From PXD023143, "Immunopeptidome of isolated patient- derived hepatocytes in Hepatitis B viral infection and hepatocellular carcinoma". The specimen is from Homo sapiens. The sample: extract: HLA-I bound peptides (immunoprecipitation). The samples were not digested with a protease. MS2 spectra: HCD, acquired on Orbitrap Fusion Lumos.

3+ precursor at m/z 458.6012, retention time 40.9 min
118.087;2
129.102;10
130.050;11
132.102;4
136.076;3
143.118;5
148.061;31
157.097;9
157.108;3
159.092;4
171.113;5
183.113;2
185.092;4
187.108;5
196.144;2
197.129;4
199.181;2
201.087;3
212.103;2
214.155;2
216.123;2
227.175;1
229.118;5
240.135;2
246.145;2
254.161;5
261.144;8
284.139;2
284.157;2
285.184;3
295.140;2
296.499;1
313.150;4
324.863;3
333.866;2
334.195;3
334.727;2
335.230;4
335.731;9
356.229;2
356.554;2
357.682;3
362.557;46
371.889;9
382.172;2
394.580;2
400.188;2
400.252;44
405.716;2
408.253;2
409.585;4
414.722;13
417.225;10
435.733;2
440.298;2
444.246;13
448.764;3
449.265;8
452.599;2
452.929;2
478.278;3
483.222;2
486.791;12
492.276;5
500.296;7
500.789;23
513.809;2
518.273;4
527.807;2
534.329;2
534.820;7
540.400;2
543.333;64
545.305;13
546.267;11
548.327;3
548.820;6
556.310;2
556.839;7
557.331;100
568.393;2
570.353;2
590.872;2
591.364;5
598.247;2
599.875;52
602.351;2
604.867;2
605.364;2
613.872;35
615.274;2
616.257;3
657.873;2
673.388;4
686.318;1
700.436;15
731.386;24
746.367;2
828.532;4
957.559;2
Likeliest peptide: RPYEKGRLIIE
Assignment confidence: high
Elemental formula: C62H104N18O17
Monoisotopic mass: 1372.7827 Da
Mass error: -0.7 ppm
Matched intensity: 42%
Bonds covered: 9 of 10
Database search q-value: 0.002
Species: Homo sapiens
Order not fixed by the main ion series: R1-P2
Fragment ions: 130.050 [y1-18]; 136.076 [imm(Y)]; 148.061 [y1]; 199.181 [internal-LI-28]; 227.175 [internal-LI]; 254.161 [b2]; 261.144 [y2]; 357.682 [b6-17(2+)]; 417.225 [b3]; 435.733 [b7-17(2+)]; 440.298 [internal-GRLI]; 444.246 [b7(2+)]; 452.599 [precursor-18(3+)]; 452.929 [precursor-17(3+)]; 492.276 [b8-17(2+)]; 500.789 [b8(2+)]; 518.273 [a4]; 546.267 [b4]; 548.327 [b9-18(2+)]; 548.820 [b9-17(2+)]; 557.331 [b9(2+)]; 604.867 [b10-18(2+)]; 605.364 [b10-17(2+)]; 613.872 [b10(2+)]; 700.436 [y6]; 731.386 [b6]; 828.532 [y7]